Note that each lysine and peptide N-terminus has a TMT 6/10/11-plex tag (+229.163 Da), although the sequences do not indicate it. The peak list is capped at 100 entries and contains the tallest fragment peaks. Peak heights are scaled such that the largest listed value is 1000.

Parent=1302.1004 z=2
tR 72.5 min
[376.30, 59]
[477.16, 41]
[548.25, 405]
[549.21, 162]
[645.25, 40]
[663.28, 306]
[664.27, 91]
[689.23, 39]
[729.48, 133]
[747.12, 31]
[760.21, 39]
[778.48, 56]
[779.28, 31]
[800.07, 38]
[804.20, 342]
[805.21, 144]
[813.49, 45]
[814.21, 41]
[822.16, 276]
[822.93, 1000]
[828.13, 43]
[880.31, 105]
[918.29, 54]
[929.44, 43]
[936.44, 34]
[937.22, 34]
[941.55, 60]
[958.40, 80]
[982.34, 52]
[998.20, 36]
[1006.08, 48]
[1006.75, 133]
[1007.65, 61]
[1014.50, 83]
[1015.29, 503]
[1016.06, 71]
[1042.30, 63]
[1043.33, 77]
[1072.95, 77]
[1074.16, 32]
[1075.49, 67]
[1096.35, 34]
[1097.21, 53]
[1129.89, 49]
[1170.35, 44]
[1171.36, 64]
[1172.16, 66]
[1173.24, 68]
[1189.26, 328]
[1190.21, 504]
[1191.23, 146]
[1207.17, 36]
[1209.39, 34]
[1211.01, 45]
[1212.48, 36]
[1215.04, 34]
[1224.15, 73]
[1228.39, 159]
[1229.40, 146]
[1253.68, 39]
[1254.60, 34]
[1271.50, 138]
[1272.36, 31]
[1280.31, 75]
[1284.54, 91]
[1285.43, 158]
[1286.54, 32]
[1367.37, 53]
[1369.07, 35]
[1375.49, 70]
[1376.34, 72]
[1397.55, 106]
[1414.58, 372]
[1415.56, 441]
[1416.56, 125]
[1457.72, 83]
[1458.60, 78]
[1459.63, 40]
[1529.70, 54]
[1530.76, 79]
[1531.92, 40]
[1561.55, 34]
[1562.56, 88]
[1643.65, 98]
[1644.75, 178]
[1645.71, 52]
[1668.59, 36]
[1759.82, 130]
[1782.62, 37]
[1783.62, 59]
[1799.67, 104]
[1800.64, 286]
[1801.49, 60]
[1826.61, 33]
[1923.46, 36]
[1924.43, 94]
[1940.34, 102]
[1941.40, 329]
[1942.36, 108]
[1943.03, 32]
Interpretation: QYAN[Ammonia-loss]DNGVDGEWTYDDATK
Match confidence: 35%
Other candidates: Q[Ammonia-loss]YANDNGVDGEWTYDDATK, probability 35%; another sequence or form, probability 30%
The fragments leave the site open.
Observed mass: 2602.186 Da
Fragment annotation for the leading candidate:
376.30,y(1)+
477.16,y(2)+
548.25,y(3)+
663.28,y(4)+
1414.58,y(10)+
1529.70,y(11)+
1799.67,y(14)+
1006.75,y(16)++
689.23,b(4)+
804.20,b(5)+
918.29,b(6)+
1189.26,b(9)+
1375.49,b(11)+
1561.55,b(12)+
645.25,y(4)-H2O+
760.21,y(5)-H2O+
1397.55,y(10)-NH3+
1668.59,y(13)-NH3+
1782.62,y(14)-NH3+
1171.36,b(9)-H2O+
958.40,b(7)-NH3+ or y(15)++
1228.39,y(8)+ or b(10)-H2O+
549.21,y(3)+ iso1
664.27,y(4)+ iso1
805.21,b(5)+ iso1
1376.34,b(11)+ iso1

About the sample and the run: Origin (species): Homo sapiens. The protease used was trypsin. How were the spectra acquired? On Orbitrap Fusion Lumos, using CID. Low-resolution MS/MS; allow 0.5 m/z on fragment masses.